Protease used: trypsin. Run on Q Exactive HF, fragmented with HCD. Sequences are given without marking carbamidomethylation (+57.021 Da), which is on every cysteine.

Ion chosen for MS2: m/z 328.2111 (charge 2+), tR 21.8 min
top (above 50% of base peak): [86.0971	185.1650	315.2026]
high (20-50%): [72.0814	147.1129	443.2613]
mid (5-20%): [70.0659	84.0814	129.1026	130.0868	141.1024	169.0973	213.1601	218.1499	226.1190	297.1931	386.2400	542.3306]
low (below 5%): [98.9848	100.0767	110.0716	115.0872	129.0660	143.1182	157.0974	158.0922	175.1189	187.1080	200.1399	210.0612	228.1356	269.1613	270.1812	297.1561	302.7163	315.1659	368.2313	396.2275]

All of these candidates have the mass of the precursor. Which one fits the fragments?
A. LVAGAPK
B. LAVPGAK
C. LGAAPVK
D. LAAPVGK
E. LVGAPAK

E; LVGAPAK. Matched b and y ions: 5 for A, 3 for B, 2 for C, 2 for D and 8 for E.

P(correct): 99%
Annotated peaks:
immonium L/I	86.0971
a2	185.1650
y3	315.2026
y5	443.2613
immonium V	72.0814
y1	147.1129
y1-18	129.1026
y6	542.3306
int(AP)	169.0973
y2	218.1499
int(GAP)	226.1190
immonium P	70.0659
b2	213.1601
immonium K-17	84.0814
int(AP-28)	141.1024
y3-18	297.1931
y1-17	130.0868
y4	386.2400
int(GAPA)	297.1561
y2-18	200.1399
b3	270.1812
int(VG)	157.0974
int(GA)	129.0660
int(VGA)	228.1356
y4-18	368.2313